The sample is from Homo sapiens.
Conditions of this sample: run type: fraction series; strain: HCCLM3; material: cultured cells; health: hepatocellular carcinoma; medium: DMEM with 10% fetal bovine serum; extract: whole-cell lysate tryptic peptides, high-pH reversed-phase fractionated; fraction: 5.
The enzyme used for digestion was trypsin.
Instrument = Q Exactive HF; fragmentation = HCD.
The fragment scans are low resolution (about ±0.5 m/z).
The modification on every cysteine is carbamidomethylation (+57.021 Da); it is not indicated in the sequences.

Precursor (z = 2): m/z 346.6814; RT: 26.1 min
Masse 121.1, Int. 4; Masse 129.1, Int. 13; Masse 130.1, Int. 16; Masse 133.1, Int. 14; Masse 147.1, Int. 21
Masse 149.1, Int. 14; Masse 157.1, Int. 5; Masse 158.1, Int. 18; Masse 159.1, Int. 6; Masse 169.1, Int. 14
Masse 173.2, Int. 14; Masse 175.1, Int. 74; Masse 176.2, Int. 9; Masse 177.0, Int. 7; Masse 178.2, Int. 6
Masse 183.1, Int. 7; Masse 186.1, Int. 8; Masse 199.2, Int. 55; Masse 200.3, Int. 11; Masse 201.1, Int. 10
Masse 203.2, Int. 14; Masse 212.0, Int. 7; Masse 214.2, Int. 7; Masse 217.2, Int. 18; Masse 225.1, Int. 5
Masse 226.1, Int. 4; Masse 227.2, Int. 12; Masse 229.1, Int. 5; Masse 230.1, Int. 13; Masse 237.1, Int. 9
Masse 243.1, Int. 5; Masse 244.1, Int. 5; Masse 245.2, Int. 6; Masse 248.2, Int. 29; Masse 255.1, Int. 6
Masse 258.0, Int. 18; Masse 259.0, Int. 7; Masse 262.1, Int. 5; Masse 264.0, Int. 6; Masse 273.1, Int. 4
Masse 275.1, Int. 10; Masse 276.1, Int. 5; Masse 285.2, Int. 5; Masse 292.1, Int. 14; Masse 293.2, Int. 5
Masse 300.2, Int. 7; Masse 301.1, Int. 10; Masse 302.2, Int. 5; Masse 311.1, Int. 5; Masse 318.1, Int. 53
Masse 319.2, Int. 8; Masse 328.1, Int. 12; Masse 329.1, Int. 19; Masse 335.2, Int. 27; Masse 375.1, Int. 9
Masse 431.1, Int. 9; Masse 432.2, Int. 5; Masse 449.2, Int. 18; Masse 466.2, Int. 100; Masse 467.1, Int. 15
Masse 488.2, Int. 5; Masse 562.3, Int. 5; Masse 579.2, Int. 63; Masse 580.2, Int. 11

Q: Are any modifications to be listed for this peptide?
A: Modifications to report: none.

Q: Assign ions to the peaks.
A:
129.1 y1-H2O
147.1 y1 or a2
157.1 b2-H2O
175.1 b2
243.1 y2-H2O
262.1 b3
300.2 y3-H2O
301.1 y3-NH3
318.1 y3
375.1 b4
431.1 y4

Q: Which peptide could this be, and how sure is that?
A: SSSLGNK [0.95]

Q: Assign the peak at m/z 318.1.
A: m/z 318.1, ion y3, the last 3 residues (GNK), charge 1+.

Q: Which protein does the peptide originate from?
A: Zinc finger C2HC domain-containing protein 1A (ZC2HC1A, Q96GY0), residues 212 to 218 (not unique: other genes encoding it, 1).